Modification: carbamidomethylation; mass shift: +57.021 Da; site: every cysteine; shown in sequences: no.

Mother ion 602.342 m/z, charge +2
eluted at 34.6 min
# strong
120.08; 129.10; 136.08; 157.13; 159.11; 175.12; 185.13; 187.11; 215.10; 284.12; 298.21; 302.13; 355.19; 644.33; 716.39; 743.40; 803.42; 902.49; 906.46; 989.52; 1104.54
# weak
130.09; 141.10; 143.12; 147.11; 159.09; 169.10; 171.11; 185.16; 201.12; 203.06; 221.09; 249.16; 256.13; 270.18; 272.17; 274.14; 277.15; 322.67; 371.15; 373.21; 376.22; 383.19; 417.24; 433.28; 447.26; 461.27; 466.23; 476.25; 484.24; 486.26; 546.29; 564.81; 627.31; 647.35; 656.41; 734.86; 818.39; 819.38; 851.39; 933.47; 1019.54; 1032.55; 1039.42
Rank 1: ALLYVPASNQK
Certainty: 0.99
Modifications: none
Chemical formula: C55H90N14O16
Calculated monoisotopic mass: 1202.6659 Da
Backbone bonds with an ion: 6 of 10
Order taken from the database: A1-L2, P6-A7, S8-Q10
Annotation: 147.11 (y(1)) | 476.25 (y(4)) | 644.33 (y(6)) | 322.67 (y(6) 2+) | 743.40 (y(7)) | 906.46 (y(8)) | 1019.54 (y(9)) | 185.13 (b(2)) | 298.21 (b(3)) | 461.27 (b(4)) | 129.10 (y(1)-H2O) | 130.09 (y(1)-NH3) | 627.31 (y(6)-NH3) | 157.13 (a(2)) | 433.28 (a(4)) | 256.13 (PAS internal) | 355.19 (VPAS internal) | 376.22 (LYV internal) | 136.08 (Imm-Y)

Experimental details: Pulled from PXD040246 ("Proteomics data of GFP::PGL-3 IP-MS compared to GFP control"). The analysed material came from Caenorhabditis elegans. The sample: material: embryos; treatment: heat stress (26 °C); extract: GFP-Trap immunoprecipitation. Digestion was done with trypsin. Fragmentation by HCD; spectra measured on Orbitrap Exploris 480.